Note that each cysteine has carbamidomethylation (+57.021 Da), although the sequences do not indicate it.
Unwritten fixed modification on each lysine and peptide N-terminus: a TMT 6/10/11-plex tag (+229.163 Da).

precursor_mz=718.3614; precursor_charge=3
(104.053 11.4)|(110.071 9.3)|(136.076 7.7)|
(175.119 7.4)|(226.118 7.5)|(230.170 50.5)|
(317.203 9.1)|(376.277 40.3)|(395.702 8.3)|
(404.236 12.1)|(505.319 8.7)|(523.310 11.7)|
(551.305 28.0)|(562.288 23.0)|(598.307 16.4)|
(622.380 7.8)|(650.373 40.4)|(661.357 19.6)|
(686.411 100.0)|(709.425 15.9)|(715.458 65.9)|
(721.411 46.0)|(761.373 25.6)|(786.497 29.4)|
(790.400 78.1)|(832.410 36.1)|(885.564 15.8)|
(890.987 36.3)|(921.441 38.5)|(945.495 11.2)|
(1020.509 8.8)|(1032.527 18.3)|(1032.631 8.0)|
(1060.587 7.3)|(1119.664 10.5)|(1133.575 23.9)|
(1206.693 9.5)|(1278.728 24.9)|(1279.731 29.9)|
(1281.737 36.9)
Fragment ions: 175.119 (y1+), 598.307 (y5+), 761.373 (y6+), 832.410 (y7+), 945.495 (y8+), 1032.527 (y9+), 1133.575 (y10+), 562.288 (b3+), 661.357 (b4+), 790.400 (b5+), 921.441 (b6+), 1020.509 (b7+), 104.053 (Imm-M), 110.071 (Imm-H), 136.076 (Imm-Y), 230.170 (cleaved tag)
What it could be: {"ATCVEMVTSLAYTQHGR": "99%"}
Mass error: +0.7 ppm | Source protein: 26S proteasome non-ATPase regulatory subunit 5 (PSMD5, A0ABI7X074) | Position in protein: 225-241 | Taxon: Felis catus

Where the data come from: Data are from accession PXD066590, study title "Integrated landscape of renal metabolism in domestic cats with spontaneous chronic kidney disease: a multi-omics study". Taxonomy: Felis catus. Conditions of this sample: material: kidney medulla. enzyme=trypsin. These spectra were measured on Orbitrap Fusion Lumos.